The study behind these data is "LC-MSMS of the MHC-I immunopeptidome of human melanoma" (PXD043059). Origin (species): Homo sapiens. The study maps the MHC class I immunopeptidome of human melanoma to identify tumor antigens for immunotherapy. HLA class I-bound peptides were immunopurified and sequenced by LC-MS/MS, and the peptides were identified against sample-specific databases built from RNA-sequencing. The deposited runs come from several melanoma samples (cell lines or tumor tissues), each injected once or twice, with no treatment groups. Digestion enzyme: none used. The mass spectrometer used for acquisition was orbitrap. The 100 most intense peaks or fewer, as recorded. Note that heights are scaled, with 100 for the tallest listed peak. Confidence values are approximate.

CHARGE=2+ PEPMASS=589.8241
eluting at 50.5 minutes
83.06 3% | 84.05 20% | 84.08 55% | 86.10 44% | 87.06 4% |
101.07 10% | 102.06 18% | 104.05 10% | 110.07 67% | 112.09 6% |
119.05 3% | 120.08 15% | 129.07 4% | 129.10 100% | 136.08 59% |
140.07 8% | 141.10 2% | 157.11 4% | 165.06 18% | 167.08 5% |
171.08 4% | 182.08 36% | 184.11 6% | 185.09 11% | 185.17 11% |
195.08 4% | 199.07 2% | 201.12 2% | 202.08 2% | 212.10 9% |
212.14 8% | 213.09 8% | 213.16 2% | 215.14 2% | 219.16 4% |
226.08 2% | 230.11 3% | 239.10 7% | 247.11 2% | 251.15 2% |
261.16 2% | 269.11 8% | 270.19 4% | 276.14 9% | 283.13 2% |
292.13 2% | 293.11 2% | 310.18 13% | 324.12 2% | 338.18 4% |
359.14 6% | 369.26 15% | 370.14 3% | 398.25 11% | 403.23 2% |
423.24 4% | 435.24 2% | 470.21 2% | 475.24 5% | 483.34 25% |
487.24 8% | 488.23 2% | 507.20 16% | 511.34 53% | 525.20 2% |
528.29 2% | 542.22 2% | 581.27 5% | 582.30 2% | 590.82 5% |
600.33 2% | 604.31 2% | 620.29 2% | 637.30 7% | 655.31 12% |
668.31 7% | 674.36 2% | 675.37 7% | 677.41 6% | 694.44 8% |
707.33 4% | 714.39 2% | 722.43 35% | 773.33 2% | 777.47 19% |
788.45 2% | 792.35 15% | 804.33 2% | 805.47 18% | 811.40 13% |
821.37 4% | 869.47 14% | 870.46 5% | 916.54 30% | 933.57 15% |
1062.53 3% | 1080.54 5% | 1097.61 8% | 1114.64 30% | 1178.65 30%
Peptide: RLQLPNM[+15.9949]KY (prob. 99%)
Modified residues: oxidation on M7
Molecular formula: C52H87N15O14S
Calculated monoisotopic mass: 1177.6278 Da
Mass error: +5.0 ppm
From protein: Fermitin family homolog 2 (FERMT2, Q96AC1)
Residues: 100-108
Species: Homo sapiens
Stretches of unproven order: R1-L2, P5-N6
Ions assigned:
- 136.08: immonium Y
- 84.08: immonium K-NH3
- 511.34: b4
- 86.10: immonium L/I
- 182.08: y1
- 722.43: b6
- 483.34: a4
- 84.05: immonium Q-NH3
- 805.47: b7-CH4SO
- 933.57: b8-CH4SO
- 869.47: b7
- 310.18: y2
- 398.25: b3
- 101.07: immonium Q
- 104.05: immonium M
- 694.44: a6
- 487.24: int. PNM[+15.9949]K
- 668.31: y5
- 359.14: int. PNM[+15.9949]
- 112.09: immonium R-NH3
- 87.06: immonium N
- 270.19: b2
- 604.31: y5-CH4SO
- 435.24: b7++